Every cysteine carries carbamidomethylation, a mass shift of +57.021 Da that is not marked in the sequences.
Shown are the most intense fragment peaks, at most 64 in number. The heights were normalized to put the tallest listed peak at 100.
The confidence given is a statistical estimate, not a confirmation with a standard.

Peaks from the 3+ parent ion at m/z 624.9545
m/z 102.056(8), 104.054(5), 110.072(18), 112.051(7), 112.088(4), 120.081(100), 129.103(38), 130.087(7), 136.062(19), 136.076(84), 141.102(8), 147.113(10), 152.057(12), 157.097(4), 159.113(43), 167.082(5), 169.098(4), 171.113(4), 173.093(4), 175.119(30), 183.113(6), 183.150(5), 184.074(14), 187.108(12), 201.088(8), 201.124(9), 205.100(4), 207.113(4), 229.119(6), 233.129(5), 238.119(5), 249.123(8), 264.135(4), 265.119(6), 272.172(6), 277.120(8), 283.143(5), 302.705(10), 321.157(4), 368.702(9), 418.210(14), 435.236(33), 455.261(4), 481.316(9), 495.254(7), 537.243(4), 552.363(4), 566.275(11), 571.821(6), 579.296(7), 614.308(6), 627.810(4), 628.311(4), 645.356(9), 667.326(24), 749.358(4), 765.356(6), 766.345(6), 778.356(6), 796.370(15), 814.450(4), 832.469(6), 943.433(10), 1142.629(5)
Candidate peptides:
#1 KIS(ph)AVSTYFETMPYR | 80%
#2 KISAVS(ph)TYFETMPYR | 5%
#3 anything else | 15%
Localization is not certain.
From protein: Serine hydroxymethyltransferase, cytosolic (for, P34898); Measured neutral mass: 1871.842 Da
Ions assigned for the leading candidate: 175.12 = y1, 435.24 = y3, 566.28 = y4, 667.33 = y5, 796.37 = y6, 943.43 = y7, 205.10 = b3^2+, 579.30 = b5, 321.16 = y2-NH3, 418.21 = y3-NH3, 778.36 = y6-H2O, 481.32 = b5-H3PO4, 749.36 = b7-H2O, 832.47 = b8-H3PO4, 159.11 = int. VS-CO, 169.10 = int. VS-H2O, 171.11 = int. AV, 187.11 = int. VS, 249.12 = int. FE-CO, 265.12 = int. TY, 277.12 = int. FE, 102.06 = imm. E, 104.05 = imm. M, 112.09 = imm. R-NH3, 120.08 = imm. F, 136.08 = imm. Y

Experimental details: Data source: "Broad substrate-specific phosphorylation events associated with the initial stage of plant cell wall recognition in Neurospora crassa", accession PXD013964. The specimen is from Neurospora crassa. Enzymatic digestion was performed using trypsin. Instrument: Q Exactive.